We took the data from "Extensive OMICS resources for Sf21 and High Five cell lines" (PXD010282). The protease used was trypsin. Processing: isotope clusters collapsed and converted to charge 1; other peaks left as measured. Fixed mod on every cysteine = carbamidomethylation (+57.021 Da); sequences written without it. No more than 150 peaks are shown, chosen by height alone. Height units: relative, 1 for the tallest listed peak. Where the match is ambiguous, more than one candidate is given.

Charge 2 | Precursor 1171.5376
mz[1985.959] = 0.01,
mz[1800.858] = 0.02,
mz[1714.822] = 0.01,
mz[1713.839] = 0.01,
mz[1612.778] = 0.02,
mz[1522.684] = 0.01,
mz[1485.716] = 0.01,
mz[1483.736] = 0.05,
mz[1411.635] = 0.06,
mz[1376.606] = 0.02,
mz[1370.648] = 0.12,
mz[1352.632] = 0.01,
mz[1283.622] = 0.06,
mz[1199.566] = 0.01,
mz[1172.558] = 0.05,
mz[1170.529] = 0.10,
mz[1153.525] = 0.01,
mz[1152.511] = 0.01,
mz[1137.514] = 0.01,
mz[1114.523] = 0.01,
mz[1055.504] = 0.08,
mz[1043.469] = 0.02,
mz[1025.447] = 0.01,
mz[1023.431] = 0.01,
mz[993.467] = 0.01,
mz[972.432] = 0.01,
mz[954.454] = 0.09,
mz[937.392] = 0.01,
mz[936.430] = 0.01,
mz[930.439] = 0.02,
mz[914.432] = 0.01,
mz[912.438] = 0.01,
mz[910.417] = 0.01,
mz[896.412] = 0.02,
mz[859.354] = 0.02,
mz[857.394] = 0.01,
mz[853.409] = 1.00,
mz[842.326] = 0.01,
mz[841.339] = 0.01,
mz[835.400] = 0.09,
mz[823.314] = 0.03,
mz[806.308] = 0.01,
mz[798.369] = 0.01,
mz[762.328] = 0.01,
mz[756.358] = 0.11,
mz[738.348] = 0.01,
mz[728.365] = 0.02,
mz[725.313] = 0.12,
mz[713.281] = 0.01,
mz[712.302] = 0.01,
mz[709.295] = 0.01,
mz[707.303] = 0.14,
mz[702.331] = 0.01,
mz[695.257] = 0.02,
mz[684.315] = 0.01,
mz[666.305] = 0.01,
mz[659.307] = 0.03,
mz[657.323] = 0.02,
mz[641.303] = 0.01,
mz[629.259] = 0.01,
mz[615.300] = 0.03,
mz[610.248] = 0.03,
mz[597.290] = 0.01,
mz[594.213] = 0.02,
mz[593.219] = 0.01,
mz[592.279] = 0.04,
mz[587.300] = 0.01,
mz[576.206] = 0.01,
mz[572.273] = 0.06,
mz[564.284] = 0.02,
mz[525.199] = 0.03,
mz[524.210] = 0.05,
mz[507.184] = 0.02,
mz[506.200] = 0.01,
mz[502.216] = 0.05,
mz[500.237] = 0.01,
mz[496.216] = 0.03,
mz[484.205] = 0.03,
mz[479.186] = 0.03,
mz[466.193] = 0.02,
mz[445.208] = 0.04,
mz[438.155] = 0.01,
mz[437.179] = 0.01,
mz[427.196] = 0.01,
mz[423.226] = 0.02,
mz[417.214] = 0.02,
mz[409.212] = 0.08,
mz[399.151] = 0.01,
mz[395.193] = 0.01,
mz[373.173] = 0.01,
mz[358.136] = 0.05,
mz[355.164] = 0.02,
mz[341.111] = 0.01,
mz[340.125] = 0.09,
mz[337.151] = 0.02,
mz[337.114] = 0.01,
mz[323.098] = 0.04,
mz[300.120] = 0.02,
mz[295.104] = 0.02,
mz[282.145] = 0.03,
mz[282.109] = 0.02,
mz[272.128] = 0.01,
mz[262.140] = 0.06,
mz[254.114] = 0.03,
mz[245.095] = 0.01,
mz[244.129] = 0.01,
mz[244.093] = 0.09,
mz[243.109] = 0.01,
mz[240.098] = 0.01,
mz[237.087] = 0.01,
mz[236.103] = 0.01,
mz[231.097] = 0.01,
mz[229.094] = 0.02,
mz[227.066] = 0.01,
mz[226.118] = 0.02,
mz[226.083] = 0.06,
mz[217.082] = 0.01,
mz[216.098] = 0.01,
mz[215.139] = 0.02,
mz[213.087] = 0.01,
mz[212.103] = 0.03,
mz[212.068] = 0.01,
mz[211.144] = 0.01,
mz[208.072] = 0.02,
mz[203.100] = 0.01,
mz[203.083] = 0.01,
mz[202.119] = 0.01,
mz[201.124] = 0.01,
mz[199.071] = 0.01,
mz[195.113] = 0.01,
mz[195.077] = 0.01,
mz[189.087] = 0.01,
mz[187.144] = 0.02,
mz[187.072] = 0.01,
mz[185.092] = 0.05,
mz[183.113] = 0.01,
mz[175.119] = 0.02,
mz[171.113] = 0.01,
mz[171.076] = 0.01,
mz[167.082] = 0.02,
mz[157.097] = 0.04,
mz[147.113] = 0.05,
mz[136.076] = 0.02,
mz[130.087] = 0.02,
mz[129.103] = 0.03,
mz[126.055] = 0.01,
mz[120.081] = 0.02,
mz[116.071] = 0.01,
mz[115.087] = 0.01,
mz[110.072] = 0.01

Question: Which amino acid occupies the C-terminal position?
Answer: Residue: lysine (K).

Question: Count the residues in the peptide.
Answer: Length: 21 residues.

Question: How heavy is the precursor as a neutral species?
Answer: The value is 2341.061 Da, the product of (m/z − 1.00728) and 2.

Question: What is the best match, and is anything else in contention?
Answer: ENNPSSTELSLDTTPPSYFDK (confidence 0.99)

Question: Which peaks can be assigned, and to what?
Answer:
147.113: y1
262.140: y2
409.212: y3
572.273: y4
659.307: y5
756.358: y6
853.409: y7
954.454: y8
1055.504: y9
1283.622: y11
1370.648: y12
1483.736: y13
1612.778: y14
1713.839: y15
1800.858: y16
244.093: b2
358.136: b3
629.259: b6
859.354: b8
972.432: b9
129.103: y1-H2O
130.087: y1-NH3
244.129: y2-H2O
641.303: y5-H2O
738.348: y6-H2O
835.400: y7-H2O
1152.511: y10-H2O
1352.632: y12-H2O
798.369: y14-NH3 2+
226.083: b2-H2O
227.066: b2-NH3
340.125: b3-H2O
341.111: b3-NH3
437.179: b4-H2O
524.210: b5-H2O
525.199: b5-NH3
713.281: b7-NH3
841.339: b8-H2O
842.326: b8-NH3
216.098: a2
157.097: PS-CO internal
167.082: PS-H2O internal
171.076: ST-H2O internal
183.113: LS-H2O internal
185.092: PS internal
189.087: ST internal
195.113: PP internal
199.071: DT-H2O internal
201.124: LS internal
212.103: NP internal
213.087: TE-H2O internal
217.082: DT internal
229.094: NN internal
231.097: TE internal
282.145: PPS internal
373.173: PSST internal
445.208: PPSY internal
502.216: PSSTE internal
592.279: PPSYF internal
610.248: PSYFD internal
615.300: PSSTEL internal
707.303: PPSYFD internal
120.081: imm(F)
136.076: imm(Y)
245.095: b2 isotope